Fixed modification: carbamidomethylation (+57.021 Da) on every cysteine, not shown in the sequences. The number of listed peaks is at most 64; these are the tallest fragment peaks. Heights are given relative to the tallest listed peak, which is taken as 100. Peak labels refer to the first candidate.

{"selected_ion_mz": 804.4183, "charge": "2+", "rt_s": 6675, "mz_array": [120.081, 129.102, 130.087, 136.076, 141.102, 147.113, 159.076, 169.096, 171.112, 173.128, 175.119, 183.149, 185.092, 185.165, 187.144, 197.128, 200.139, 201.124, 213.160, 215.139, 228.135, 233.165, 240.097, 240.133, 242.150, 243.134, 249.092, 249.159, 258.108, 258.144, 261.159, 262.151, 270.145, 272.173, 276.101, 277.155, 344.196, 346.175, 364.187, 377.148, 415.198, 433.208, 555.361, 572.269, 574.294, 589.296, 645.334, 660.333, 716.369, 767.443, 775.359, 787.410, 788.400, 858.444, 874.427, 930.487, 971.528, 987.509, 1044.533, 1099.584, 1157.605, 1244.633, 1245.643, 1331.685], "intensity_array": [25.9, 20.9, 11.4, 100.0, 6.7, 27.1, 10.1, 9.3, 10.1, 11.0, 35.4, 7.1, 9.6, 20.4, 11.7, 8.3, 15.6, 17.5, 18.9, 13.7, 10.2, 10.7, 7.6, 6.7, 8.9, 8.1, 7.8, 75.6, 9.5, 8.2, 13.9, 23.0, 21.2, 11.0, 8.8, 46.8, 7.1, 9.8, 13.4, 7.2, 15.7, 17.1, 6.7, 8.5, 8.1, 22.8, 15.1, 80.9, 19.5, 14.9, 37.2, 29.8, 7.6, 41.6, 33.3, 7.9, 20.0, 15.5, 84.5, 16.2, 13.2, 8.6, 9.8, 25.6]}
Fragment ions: 120.081 immonium F; 175.119 y1; 233.165 a2; 261.159 b2; 344.196 b3-H2O; 574.294 y5; 645.334 y6; 716.369 y7; 787.410 y8; 858.444 y9; 971.528 y10; 1099.584 y11
First choice: LFTM(+15.99)QLAAAAAEQAR - confident
Modifications: oxidation on M4; Elemental formula: C69H114N20O22S; Theoretical neutral mass: 1606.8137 Da; Precursor error: +5.2 ppm; Intensity explained: 19%; Backbone bonds with an ion: 9 of 14; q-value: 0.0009; From protein: ZZ-type domain-containing protein (sqst-1, Q22436); Protein positions: 439-453; Species: Caenorhabditis elegans; Precursor neutral mass: 1606.822 Da; Residues the ladder does not order: L1-F2, T3-M4, A11-A14

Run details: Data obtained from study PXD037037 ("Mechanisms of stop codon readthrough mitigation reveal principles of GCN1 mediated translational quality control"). The study covers Caenorhabditis elegans and Homo sapiens. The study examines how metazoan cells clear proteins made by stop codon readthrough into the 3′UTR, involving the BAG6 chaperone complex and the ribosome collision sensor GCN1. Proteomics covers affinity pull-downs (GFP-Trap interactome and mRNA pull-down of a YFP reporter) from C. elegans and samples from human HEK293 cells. The peptides result from digestion with trypsin. The instrument was Q Exactive HF, and the fragmentation method was HCD.